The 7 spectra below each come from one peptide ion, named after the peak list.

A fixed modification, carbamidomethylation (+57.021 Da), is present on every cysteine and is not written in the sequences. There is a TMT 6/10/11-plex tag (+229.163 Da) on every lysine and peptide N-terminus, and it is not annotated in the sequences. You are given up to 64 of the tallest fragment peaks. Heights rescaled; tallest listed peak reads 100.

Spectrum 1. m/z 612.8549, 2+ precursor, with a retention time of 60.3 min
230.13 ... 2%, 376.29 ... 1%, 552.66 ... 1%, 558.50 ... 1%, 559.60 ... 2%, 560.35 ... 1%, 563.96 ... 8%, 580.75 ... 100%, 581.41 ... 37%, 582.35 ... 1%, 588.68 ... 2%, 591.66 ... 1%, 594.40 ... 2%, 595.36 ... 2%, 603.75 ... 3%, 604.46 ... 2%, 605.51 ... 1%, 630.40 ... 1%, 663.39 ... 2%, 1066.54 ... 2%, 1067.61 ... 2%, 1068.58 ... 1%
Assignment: AGGM[+15.9949]ISSK
ID confidence: 0.90
Theoretical neutral mass: 1223.6950 Da
Explained intensity: 2%
Protein match: Isoform B of Disintegrin and metalloproteinase domain-containing protein 19 (ADAM19, Q9H013-2)
Marked peaks:
m/z 603.75: precursor-H2O++
m/z 376.29: y1

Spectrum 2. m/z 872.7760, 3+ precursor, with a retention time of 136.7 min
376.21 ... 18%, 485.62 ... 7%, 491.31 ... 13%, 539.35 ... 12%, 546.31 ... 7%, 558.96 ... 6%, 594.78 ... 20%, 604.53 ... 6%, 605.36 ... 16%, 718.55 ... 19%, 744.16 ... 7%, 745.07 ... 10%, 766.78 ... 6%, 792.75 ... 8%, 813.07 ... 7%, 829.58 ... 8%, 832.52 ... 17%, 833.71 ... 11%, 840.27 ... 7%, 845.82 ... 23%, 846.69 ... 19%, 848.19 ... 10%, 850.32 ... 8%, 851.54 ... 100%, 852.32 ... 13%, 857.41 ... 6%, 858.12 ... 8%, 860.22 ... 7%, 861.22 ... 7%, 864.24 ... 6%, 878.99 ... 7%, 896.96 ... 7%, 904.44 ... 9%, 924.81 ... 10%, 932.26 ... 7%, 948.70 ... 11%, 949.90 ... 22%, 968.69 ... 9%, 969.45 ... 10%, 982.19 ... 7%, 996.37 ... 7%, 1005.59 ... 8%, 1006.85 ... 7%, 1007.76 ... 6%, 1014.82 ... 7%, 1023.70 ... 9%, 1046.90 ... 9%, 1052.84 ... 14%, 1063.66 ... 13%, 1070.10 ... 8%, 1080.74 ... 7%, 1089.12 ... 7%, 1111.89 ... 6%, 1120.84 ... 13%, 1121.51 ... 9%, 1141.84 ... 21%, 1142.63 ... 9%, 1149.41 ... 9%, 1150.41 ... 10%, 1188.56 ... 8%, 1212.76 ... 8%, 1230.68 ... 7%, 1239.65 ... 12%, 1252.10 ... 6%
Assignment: LFDLGETYAFNM[+15.9949]HNNLDK
ID confidence: 0.99
Theoretical neutral mass: 2615.3096 Da
Explained intensity: 27%
Protein match: Sodium bicarbonate cotransporter 3 (SLC4A7, Q9Y6M7)
Marked peaks:
m/z 949.90: y14++ or b14++
m/z 718.55: y4 or b4
m/z 376.21: y1
m/z 832.52: y5
m/z 605.36: b3
m/z 1120.84: b17++
m/z 1063.66: b16++
m/z 491.31: y2
m/z 1239.65: b9
m/z 833.71: y5 M+1
m/z 969.45: y6
m/z 904.44: b6
m/z 1005.59: b7
m/z 1230.68: y8
m/z 604.53: y3
m/z 558.96: y7++

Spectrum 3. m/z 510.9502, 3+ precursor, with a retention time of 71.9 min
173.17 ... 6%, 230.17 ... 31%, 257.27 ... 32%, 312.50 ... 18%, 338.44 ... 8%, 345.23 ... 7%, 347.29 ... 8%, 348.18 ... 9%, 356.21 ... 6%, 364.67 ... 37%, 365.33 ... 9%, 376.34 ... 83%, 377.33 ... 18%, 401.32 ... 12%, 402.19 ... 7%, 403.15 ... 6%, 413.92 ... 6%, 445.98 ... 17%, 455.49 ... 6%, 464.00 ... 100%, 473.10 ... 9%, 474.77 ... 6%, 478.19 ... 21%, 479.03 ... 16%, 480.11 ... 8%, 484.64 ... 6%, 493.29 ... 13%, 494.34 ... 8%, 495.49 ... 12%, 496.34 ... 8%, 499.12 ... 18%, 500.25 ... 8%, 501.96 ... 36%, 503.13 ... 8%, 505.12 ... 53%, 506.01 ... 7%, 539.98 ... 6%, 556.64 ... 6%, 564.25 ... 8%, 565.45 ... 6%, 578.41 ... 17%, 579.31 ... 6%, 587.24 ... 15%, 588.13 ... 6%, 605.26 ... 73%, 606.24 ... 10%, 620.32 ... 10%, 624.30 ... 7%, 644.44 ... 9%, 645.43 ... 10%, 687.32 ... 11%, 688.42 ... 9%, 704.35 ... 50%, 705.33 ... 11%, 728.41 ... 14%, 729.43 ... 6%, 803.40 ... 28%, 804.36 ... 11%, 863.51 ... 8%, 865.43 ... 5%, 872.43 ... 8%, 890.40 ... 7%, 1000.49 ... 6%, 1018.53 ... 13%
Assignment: EMDVVSQHK
ID confidence: 0.99
Theoretical neutral mass: 1529.8278 Da
Explained intensity: 60%
Protein match: Stalled ribosome sensor GCN1 (GCN1, Q92616)
Marked peaks:
m/z 464.00: y6++
m/z 376.34: y1
m/z 605.26: b3
m/z 505.12: precursor-H2O+++
m/z 704.35: b4
m/z 364.67: y4++
m/z 257.27: y2++
m/z 803.40: b5
m/z 377.33: y1 M+1
m/z 445.98: b6++
m/z 578.41: b8++
m/z 587.24: b3-H2O or y8++
m/z 728.41: y4
m/z 1018.53: b7
m/z 705.33: b4 M+1
m/z 804.36: b5 M+1
m/z 606.24: b3 M+1
m/z 348.18: y7+++
m/z 872.43: b6-H2O
m/z 890.40: b6
m/z 624.30: y3-NH3
m/z 1000.49: b7-H2O
m/z 729.43: y4 M+1

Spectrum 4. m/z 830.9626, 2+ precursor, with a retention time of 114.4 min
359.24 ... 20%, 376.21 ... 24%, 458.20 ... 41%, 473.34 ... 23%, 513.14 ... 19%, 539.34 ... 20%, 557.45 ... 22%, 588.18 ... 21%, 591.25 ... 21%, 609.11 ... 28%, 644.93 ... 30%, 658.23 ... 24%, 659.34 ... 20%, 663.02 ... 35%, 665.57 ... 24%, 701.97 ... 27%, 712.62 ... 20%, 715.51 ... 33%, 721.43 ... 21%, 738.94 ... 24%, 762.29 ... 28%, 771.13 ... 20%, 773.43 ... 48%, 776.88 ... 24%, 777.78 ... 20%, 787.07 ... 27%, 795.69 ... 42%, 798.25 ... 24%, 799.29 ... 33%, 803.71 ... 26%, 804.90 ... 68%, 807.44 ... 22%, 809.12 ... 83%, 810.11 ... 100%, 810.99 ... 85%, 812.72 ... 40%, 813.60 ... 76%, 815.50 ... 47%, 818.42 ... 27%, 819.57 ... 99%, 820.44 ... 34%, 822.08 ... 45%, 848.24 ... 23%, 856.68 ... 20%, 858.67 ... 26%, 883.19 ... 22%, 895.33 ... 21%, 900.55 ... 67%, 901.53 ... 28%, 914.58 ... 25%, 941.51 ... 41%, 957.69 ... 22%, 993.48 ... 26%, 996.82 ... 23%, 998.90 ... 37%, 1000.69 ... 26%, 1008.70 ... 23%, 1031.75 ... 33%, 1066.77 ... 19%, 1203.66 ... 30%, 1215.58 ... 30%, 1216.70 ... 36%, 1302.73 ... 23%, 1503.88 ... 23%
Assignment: EVVYEFSTTK
ID confidence: 0.90
Theoretical neutral mass: 1659.9125 Da
Explained intensity: 15%
Protein match: Little elongation complex subunit 1 (ICE1, Q9Y2F5)
Marked peaks:
m/z 822.08: precursor-H2O++
m/z 458.20: b2
m/z 941.51: y6
m/z 812.72: y5
m/z 1203.66: y8
m/z 665.57: y4
m/z 376.21: y1
m/z 1302.73: y9
m/z 557.45: b3
m/z 539.34: b3-H2O
m/z 359.24: b1

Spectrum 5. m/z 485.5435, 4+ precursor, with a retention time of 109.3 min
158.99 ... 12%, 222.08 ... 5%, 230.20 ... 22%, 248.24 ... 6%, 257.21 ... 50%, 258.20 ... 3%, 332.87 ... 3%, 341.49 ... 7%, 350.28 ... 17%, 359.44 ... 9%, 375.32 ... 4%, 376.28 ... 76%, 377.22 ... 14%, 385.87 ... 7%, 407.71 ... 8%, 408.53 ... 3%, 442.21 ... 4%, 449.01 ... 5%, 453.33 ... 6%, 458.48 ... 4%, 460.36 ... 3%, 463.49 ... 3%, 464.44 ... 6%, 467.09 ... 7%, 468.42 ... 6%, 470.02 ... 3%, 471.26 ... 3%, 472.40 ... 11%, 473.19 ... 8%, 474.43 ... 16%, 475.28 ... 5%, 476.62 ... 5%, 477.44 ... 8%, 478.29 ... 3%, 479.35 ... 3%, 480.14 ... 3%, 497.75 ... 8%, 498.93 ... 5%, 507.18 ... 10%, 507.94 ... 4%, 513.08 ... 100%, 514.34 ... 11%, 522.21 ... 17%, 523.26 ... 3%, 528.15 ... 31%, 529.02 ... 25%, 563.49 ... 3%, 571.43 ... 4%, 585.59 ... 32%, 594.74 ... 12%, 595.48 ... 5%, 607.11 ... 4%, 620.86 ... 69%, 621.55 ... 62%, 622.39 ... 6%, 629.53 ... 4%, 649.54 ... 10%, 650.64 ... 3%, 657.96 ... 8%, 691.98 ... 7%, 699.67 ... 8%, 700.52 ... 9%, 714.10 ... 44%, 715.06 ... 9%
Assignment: TVLRDEIIAWHK
ID confidence: 0.99
Theoretical neutral mass: 1938.1457 Da
Explained intensity: 42%
Protein match: Transformation/transcription domain-associated protein (TRRAP, Q9Y4A5)
Marked peaks:
m/z 376.28: y1
m/z 620.86: y8++ or b9++
m/z 257.21: y2++
m/z 714.10: b10++
m/z 585.59: b8++
m/z 522.21: b11+++
m/z 350.28: b4++ or y3++
m/z 377.22: y1 M+1
m/z 158.99: imm. W
m/z 472.40: b6++
m/z 699.67: b4 or y3
m/z 407.71: b5++
m/z 563.49: y7++

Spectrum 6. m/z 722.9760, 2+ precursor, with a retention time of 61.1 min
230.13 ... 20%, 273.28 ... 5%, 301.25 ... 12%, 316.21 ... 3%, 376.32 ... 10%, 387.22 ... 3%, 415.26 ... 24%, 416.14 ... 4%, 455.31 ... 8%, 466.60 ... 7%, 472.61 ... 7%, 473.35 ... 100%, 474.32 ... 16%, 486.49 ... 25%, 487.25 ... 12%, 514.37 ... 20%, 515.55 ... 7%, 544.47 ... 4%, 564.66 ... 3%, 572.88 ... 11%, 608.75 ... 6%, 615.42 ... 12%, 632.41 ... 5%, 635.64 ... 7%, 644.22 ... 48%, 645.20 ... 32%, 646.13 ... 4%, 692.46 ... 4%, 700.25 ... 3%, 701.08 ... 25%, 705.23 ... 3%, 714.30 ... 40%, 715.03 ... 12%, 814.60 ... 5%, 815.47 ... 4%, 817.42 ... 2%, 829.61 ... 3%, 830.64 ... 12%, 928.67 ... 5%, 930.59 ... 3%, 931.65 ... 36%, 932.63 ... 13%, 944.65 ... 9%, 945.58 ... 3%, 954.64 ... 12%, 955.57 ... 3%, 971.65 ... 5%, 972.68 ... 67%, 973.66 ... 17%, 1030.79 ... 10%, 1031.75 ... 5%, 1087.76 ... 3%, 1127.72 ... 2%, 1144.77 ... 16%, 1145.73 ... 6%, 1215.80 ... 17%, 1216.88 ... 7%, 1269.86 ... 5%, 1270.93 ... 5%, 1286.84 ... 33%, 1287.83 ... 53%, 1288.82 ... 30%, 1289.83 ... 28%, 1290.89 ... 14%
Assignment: ANVTKPK
ID confidence: 0.99
Theoretical neutral mass: 1443.9382 Da
Explained intensity: 54%
Protein match: Transferrin receptor protein 1 (TFRC, P02786)
Marked peaks:
m/z 473.35: y2
m/z 972.68: b5
m/z 714.30: precursor-H2O++
m/z 931.65: y4
m/z 486.49: a3
m/z 415.26: b2
m/z 514.37: b3
m/z 973.66: b5 M+1
m/z 1144.77: y6
m/z 474.32: y2 M+1
m/z 932.63: y4 M+1
m/z 301.25: b1
m/z 830.64: y3
m/z 615.42: b4
m/z 954.64: b5-H2O
m/z 572.88: y6++
m/z 1030.79: y5
m/z 376.32: y1
m/z 944.65: a5
m/z 455.31: y2-H2O
m/z 515.55: b3 M+1
m/z 466.60: y4++
m/z 1145.73: y6 M+1
m/z 273.28: a1
m/z 1031.75: y5 M+1
m/z 416.14: b2 M+1
m/z 387.22: a2
m/z 1127.72: y6-NH3

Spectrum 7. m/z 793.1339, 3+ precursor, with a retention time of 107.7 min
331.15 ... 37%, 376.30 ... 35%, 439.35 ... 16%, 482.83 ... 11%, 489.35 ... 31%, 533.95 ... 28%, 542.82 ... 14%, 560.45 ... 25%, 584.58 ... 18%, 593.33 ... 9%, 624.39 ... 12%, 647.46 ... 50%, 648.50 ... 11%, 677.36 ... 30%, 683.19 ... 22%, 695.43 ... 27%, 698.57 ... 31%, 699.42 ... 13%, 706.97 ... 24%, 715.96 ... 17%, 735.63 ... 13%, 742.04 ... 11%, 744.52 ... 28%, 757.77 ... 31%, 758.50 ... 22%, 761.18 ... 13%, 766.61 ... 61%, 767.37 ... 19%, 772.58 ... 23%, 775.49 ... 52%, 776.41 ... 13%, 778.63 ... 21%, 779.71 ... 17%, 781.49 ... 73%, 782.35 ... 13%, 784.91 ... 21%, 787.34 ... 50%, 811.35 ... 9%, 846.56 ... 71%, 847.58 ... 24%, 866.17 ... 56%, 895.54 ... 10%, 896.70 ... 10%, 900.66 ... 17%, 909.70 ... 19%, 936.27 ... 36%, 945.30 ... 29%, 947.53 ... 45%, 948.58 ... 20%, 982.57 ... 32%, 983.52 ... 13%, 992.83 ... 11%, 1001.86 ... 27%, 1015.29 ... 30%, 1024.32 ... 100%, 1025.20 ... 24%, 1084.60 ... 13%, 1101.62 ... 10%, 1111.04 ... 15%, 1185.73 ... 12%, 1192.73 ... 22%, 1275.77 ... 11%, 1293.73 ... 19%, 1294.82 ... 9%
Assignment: TPPVAVTSPITHTAQSALK
ID confidence: 0.99
Theoretical neutral mass: 2376.3782 Da
Explained intensity: 66%
Protein match: Neuron navigator 1 (NAV1, Q8NEY1)
Marked peaks:
m/z 1024.32: y18++
m/z 846.56: y6
m/z 766.61: b13++
m/z 866.17: b15++
m/z 775.49: y5
m/z 787.34: precursor-H2O+++
m/z 647.46: y4
m/z 947.53: y7
m/z 331.15: b1
m/z 376.30: y1
m/z 982.57: b8
m/z 698.57: y11++
m/z 489.35: y2
m/z 945.30: b17++
m/z 1001.86: b18++
m/z 695.43: b5
m/z 560.45: y3
m/z 706.97: b12-H2O++
m/z 847.58: y6 M+1
m/z 758.50: y5-NH3
m/z 1192.73: b10
m/z 948.58: y7 M+1
m/z 909.70: b16++
m/z 1293.73: b11
m/z 715.96: b12++
m/z 900.66: b16-H2O++
m/z 542.82: y8++
m/z 776.41: y5 M+1
m/z 983.52: b8 M+1
m/z 1084.60: y8
m/z 1185.73: y9
m/z 624.39: b4
m/z 648.50: y4 M+1
m/z 1275.77: b11-H2O
m/z 742.04: y12++
m/z 895.54: b7
m/z 1294.82: b11 M+1
m/z 593.33: y9++

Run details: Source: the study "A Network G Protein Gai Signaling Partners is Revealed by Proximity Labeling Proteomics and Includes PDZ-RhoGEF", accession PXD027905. Taxon: Homo sapiens. The study used BioID2 proximity labeling in intact cells to find proteins that selectively interact with the GTP-bound (active) form of Gαi1. Biotinylated proteins from cells expressing BioID2-tagged Gαi1 constructs, including a constitutively active mutant, were compared by TMT 10-plex quantitative proteomics. All conditions are multiplexed in one pooled, fractionated sample. Digestion: trypsin. Instrument = Orbitrap Fusion; fragmentation = CID. Fragment m/z values are accurate only to about 0.5.